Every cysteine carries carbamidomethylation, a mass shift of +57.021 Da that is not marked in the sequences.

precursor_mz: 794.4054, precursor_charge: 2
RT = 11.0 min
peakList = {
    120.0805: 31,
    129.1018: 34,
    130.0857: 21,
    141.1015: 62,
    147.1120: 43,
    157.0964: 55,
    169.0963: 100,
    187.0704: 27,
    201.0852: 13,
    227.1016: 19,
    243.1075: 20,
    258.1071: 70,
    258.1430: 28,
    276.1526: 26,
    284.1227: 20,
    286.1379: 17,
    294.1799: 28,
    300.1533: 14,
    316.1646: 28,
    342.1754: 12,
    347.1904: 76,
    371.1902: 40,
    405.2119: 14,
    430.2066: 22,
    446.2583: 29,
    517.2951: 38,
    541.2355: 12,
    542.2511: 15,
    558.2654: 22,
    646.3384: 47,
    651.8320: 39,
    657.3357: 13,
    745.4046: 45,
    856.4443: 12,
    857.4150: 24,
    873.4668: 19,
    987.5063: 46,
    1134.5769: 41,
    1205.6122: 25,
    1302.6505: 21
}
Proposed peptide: VGEPAFNQVEAVAEK [0.99]
Chemical formula: C70H110N18O24 | Backbone bonds with an ion: 13 of 14 | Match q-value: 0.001 | Precursor neutral mass: 1586.796 Da | Specificity: one end was not made by the enzyme | Stretches of unproven order: V1-G2
Assignments: int. PA = 169.0963; y3 = 347.1904; int. PA-CO = 141.1015; b2 = 157.0964; y6 = 646.3384; y9 = 987.5063; y7 = 745.4046; y1 = 147.1120; y10 = 1134.5769; int. EAVA = 371.1902; y12++ = 651.8320; y5 = 517.2951; a2 = 129.1018; F immonium = 120.0805; y4 = 446.2583; a3 = 258.1430; int. PAF = 316.1646; int. GE = 187.0704; y2 = 276.1526; y11 = 1205.6122; int. PAFN = 430.2066; int. PAFNQ = 558.2654; y1-NH3 = 130.0857; y12 = 1302.6505; int. NQ = 243.1075; int. GEP = 284.1227; y8 = 873.4668; int. EP = 227.1016; b3 = 286.1379; int. VEA = 300.1533; int. PAFNQV = 657.3357; int. EA = 201.0852; int. NQV = 342.1754; y8-NH3 = 856.4443

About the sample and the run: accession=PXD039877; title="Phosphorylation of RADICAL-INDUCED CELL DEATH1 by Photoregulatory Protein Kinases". Derived from Arabidopsis thaliana. Experimental condition: material: recombinant GST-RCD1 protein; treatment: in vitro kinase assay with GST-PPK2; extract: TiO2 phosphopeptide enrichment. Proteolysis: trypsin. Spectra from Q Exactive HF, fragmentation method HCD.